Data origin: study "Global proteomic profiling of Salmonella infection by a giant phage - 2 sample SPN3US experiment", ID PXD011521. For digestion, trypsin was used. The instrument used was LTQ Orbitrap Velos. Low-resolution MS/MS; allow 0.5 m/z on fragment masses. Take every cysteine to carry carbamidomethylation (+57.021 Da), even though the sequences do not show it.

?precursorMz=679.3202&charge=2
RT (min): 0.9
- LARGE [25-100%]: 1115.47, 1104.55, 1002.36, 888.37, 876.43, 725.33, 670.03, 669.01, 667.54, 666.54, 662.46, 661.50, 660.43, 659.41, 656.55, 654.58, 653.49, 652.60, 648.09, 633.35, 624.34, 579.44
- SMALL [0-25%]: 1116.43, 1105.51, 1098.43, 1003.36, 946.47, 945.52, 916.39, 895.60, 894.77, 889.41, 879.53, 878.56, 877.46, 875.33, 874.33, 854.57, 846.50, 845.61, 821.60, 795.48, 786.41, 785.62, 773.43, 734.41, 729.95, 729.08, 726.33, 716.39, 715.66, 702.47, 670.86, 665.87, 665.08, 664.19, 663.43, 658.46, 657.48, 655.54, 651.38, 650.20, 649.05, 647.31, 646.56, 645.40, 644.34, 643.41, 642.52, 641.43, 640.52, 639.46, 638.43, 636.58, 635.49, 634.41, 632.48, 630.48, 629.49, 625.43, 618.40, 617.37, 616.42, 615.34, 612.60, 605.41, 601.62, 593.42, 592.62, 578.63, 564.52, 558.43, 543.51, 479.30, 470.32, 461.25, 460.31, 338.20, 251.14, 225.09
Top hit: [Acetyl]-LSINYTYNDGR
Est. probability: 40%
Alternatives: [Acetyl]-LSLNYTYNDGR (prob. 40%)
Assigned peaks (top candidate): 461.25 -> y4, 624.34 -> y5, 725.33 -> y6, 888.37 -> y7, 1002.36 -> y8, 1115.47 -> y9, 558.43 -> y9 2+, 470.32 -> b4, 633.35 -> b5, 734.41 -> b6, 225.09 -> b2-H2O, 338.20 -> b3-H2O, 615.34 -> b5-H2O, 716.39 -> b6-H2O, 625.43 -> y5 isotope, 634.41 -> b5 isotope, 726.33 -> y6 isotope, 889.41 -> y7 isotope, 1003.36 -> y8 isotope, 1116.43 -> y9 isotope